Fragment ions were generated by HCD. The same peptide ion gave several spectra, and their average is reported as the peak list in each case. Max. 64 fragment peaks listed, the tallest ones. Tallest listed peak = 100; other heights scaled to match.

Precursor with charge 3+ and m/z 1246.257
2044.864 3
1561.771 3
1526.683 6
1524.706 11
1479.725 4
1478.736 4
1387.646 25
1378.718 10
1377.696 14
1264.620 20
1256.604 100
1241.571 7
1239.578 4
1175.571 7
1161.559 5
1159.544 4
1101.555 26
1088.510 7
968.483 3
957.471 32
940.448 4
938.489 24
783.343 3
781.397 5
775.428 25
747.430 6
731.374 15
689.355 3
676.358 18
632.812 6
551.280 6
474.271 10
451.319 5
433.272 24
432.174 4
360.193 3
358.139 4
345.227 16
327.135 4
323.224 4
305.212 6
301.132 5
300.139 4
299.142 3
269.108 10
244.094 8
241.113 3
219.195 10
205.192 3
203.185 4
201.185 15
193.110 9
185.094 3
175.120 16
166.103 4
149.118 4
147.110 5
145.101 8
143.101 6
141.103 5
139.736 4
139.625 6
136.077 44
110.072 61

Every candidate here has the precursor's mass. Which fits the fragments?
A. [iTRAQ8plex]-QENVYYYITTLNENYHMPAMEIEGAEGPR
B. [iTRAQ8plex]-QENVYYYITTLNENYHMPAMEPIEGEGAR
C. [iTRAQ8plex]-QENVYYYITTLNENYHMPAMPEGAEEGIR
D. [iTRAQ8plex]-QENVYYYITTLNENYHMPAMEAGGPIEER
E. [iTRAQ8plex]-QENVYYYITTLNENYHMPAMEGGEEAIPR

Chosen: C ([iTRAQ8plex]-QENVYYYITTLNENYHMPAMPEGAEEGIR).

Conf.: 0.99
Fragment annotation: 110.07 -> immonium H, 136.08 -> immonium Y, 175.12 -> y1, 241.11 -> internal-HM-28, 244.09 -> internal-EN, 269.11 -> internal-HM, 299.14 -> internal-YY-28, 300.14 -> internal-MPA, 301.13 -> internal-YH, 305.21 -> tag ion, 327.14 -> internal-YY, 345.23 -> y3, 358.14 -> internal-NEN, 432.17 -> internal-YHM, 433.27 -> b1, 474.27 -> y4, 676.36 -> b3, 731.37 -> y7, 747.43 -> a4, 775.43 -> b4, 938.49 -> b5, 940.45 -> y9-17, 957.47 -> y9, 1088.51 -> y10, 1101.56 -> b6, 1159.54 -> y11, 1175.57 -> b16^2, 1239.58 -> y12-17, 1256.60 -> y12, 1264.62 -> b7, 1377.70 -> b8, 1378.72 -> b8+i, 1387.65 -> y13, 1478.74 -> b9, 1479.73 -> b9+i, 1524.71 -> y14, 1561.77 -> b10-18, 2044.86 -> y18